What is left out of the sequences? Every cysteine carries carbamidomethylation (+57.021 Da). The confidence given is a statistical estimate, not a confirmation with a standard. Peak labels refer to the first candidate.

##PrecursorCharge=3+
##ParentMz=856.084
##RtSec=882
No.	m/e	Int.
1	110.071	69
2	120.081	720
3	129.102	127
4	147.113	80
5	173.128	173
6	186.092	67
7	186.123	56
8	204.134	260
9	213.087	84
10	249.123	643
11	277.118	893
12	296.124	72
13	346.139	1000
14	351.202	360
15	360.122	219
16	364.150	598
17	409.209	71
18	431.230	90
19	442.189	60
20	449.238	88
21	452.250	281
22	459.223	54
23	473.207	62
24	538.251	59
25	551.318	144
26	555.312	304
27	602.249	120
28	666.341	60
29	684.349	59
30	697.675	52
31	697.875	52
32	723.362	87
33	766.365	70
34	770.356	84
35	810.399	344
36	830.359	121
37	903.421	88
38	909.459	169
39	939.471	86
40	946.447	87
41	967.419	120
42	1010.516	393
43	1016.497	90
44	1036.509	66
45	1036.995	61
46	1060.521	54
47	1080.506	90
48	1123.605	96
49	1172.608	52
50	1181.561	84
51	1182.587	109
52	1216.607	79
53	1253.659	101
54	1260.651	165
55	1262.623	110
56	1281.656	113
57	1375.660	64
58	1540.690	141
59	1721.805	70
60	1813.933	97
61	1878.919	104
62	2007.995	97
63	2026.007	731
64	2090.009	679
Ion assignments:
110.071 imm. H
120.081 imm. F
129.102 y1-H2O+
147.113 y1+
186.123 y2-H2O+
204.134 y2+
213.087 internal-PD
249.123 a2+
277.118 b2+
346.139 b3-H2O+
351.202 y3+
360.122 internal-PDM[Oxidation]
364.150 b3+
452.250 y4+
459.223 b4-H2O+
473.207 internal-IPDM[Oxidation]
551.318 y5+
602.249 internal-PDM[Oxidation]LE
666.341 y6+
723.362 y7+
810.399 y8+
909.459 y9+
939.471 y17++
1010.516 y10+
1036.509 y19-H2O++
1036.995 y19-NH3++
1123.605 y11+
1260.651 y12+
1813.933 y17-CH4SO+
2026.007 y19-CH4SO+
2090.009 y19+
Best candidate: FESIPDM[Oxidation]LELDHLTVSGDVTFGK 99%
Formula: C114H176N26O39S; Share of listed intensity explained: 74%; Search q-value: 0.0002; Measured neutral mass: 2565.230 Da
Likely also present: KFHGILDQGEGVLIIFDEPPVDK/3 at m/z 856.12, with y5+ 555.312, y8+ 946.447, b11+ 1182.587, b12+ 1281.656

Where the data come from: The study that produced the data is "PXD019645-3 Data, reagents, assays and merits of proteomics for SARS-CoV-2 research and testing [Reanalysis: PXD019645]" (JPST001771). Sample details: material: cells. Protein digestion was performed with trypsin. Spectra from Orbitrap Fusion Lumos.